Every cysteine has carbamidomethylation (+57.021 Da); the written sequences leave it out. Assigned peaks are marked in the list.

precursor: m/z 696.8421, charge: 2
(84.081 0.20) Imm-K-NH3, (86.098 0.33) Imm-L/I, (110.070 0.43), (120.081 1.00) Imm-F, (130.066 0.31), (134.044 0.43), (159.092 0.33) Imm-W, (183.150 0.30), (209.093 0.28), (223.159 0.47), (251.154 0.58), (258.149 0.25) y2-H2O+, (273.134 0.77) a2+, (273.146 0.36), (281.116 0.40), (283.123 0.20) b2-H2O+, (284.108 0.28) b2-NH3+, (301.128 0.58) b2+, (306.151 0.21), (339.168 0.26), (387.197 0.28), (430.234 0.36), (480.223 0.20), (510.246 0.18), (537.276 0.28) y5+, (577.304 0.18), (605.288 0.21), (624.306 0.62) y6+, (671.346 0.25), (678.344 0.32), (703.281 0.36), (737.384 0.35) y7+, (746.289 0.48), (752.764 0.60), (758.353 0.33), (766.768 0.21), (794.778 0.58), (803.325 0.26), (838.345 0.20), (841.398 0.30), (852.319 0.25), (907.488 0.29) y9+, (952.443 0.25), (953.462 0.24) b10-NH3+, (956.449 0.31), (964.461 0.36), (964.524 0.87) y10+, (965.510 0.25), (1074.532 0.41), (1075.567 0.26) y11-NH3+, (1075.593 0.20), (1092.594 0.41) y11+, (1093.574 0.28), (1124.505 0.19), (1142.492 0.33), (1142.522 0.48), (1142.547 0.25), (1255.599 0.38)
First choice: NWQGGILSGGFEK
Certainty: 99%
Chemical formula: C63H93N17O19
Precursor mass error: -9.8 ppm
Explained intensity: 35%
Backbone bonds with an ion: 6 of 12
From protein: Pyruvate dehydrogenase phosphatase regulatory subunit, mitochondrial (PDPR, Q8NCN5)
Precursor neutral mass: 1391.670 Da
Stretches of unproven order: N1-W2, G5-I6, G9-K13

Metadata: Taxonomy: Homo sapiens. Recorded for this sample: material: induced pluripotent stem cells; strain: 32R1-P32. Digestion of the proteins employed trypsin. The mass spectrometer used for acquisition was TripleTOF 5600.